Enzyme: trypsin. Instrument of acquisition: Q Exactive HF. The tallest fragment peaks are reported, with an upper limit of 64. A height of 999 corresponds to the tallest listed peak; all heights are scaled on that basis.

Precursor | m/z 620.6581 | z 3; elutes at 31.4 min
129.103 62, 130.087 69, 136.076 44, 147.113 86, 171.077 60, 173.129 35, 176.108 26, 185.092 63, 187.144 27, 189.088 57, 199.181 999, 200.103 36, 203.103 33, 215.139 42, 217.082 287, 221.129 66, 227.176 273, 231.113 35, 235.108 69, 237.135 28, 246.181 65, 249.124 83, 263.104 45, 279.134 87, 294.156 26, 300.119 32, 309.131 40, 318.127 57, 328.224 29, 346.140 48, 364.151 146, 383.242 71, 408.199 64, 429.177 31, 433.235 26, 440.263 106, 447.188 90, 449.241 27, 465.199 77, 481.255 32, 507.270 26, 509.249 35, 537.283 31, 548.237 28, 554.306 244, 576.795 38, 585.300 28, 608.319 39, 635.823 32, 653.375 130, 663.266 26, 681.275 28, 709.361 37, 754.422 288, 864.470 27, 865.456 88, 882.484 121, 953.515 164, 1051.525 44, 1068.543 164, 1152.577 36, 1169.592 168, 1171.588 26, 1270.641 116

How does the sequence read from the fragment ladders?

At charge 3+, a precursor m/z of 620.6581 gives a neutral mass of 1858.952 Da.

y series read C-terminus first; origin at water plus a proton (19.018):
y1 147.113: +128.095 = K
y2 246.181: +99.068 = V
y3 383.242: +137.061 = H
y4 440.263: +57.021 = G
y5 554.306: +114.043 = N
y6 653.375: +99.069 = V
y7 754.422: +101.047 = T
y8 882.484: +128.062 = Q
y9 953.515: +71.031 = A
y10 1068.543: +115.028 = D
y11 1169.592: +101.049 = T
y12 1270.641: +101.049 = T
Last y ion to MH+: 589.32 = an unassigned stretch

b fragments, read from the N-terminus, starting with one proton (1.007):
b2 227.176: +226.169 = a mass that would fit L/I + L/I
b3 328.224: +101.048 = T

Given the precursor mass, the b ion at 328.224 and the y ion at 1270.641 break bonds that are 262.10 apart: tentatively D + F, order unknown

Sequence with mass gaps: [gap 226.169]T[gap 262.10]TTDAQTVNGHVK.

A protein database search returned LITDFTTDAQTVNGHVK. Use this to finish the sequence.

226.169 Da is LI, whose residues add up to 226.168.
262.10 Da is DF, whose residues add up to 262.095.
Total: 1858.942 Da calculated, 1858.952 Da from the precursor.

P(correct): 0.99
Identified fragments: y1-H2O (129.10), y1-NH3 (130.09), y1 (147.11), internal TT-H2O (185.09), internal IT-CO (187.14), internal TD-CO (189.09), a2 (199.18), internal AQ (200.10), internal TT (203.10), internal IT (215.14), internal TD (217.08), internal FT-CO (221.13), b2 (227.18), internal FT-H2O (231.11), internal DF-CO (235.11), internal HV (237.14), y2 (246.18), internal FT (249.12), internal DF (263.10), internal GHV (294.16), internal NGH (309.13), b3 (328.22), internal TDF-H2O (346.14), internal TDF (364.15), y3 (383.24), internal VNGH (408.20), y8-NH3 2+ (433.24), y4 (440.26), internal TDFT (465.20), y5-NH3 (537.28), y5 (554.31), y11 2+ (585.30), y12 2+ (635.82), y6 (653.38), y13 2+ (709.36), y7 (754.42), y8-H2O (864.47), y8-NH3 (865.46), y8 (882.48), y9 (953.52), y10-NH3 (1051.53), y10 (1068.54), y11-NH3 (1152.58), y11 (1169.59), y12 (1270.64)